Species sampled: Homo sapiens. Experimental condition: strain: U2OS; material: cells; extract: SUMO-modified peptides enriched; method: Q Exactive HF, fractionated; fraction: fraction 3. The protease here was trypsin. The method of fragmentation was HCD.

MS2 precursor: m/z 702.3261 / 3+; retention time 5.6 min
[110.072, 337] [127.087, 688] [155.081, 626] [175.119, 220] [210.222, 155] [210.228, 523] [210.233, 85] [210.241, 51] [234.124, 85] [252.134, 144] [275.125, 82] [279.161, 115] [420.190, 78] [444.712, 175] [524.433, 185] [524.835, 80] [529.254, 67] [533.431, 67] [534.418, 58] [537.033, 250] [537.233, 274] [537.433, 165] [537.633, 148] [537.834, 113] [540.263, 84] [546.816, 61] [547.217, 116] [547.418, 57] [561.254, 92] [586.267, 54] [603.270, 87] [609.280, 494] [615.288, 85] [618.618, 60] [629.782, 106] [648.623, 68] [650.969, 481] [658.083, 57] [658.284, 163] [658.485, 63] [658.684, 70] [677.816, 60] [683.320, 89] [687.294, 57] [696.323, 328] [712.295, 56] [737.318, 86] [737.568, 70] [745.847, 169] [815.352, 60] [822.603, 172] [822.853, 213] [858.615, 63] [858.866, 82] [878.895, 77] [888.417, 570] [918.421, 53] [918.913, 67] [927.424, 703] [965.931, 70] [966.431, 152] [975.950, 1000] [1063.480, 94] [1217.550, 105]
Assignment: GPPPHEHRGHDGPGHGGGGHR
P(correct): 90%
Mods: none
Chemical formula: C87H125N37O26
Bond coverage: 8 of 20
From protein: Serine/threonine-protein phosphatase 1 regulatory subunit 10 (PPP1R10, Q96QC0)
Observed mass: 2103.956 Da
Order not fixed by the main ion series: H5-E6, H7-D11, G12-H15, G16-H20
Fragment matches: y1 +R 175.119; y6 540.263; y10 888.417; y10 2+ 444.712; y15 2+ 745.847; y17 2+ +HE 878.895; y18 2+ +P 927.424; y18 3+ 618.618; y19 2+ +P 975.950; y19 3+ 650.969; y20 3+ +P 683.320; b2 +GP 155.081; b3 +P 252.134; b6 +PHE 615.288; b11 1217.550; b11 2+ 609.280; b20 2+ 965.931; y18-H2O 2+ 918.421; y18-NH3 2+ 918.913; b3-H2O 234.124; a2 127.087; precursor-H2O 3+ 696.323; immonium H 110.072; b20 2+ iso1 966.431